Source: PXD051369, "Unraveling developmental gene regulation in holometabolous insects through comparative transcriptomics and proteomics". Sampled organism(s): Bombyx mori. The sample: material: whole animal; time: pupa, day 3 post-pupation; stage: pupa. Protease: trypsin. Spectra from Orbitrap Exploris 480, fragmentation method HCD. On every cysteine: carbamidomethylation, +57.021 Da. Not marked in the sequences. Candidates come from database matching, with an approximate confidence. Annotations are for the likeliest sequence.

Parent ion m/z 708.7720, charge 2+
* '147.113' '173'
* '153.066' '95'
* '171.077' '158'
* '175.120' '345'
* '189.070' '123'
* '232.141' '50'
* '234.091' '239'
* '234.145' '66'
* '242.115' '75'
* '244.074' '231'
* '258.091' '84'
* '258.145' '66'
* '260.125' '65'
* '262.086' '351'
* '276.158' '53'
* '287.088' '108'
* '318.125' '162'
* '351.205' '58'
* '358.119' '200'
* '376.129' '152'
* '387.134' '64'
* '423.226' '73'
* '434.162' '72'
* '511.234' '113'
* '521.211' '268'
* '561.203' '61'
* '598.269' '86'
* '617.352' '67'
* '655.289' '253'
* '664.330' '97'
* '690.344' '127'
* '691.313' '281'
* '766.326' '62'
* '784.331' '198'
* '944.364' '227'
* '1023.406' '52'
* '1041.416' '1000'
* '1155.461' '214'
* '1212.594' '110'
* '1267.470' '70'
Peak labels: y1 at 147.113, y3 at 351.205, y4 at 511.234, y5 at 598.269, y6 at 655.289, y7 at 784.331, y8 at 944.364, y9 at 1041.416, y9++ at 521.211, y10 at 1155.461, b2 at 262.086, b3 at 376.129, y7-H2O at 766.326, y9-H2O at 1023.406, b2-H2O at 244.074, b3-H2O at 358.119, a2 at 234.091, PC internal at 258.091, PCE internal at 387.134
Best hit: CTNPCEGSCGFK
Confidence: secure
Molecular formula: C55H85N17O21S3
Calculated mass: 1415.5268 Da
Error: +1.9 ppm
Cleavages seen: 9 of 11
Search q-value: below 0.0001
Protein match: Dumpy (692894, A0A8R2QU45)
Location: 9942-9953
Measured neutral mass: 1415.529 Da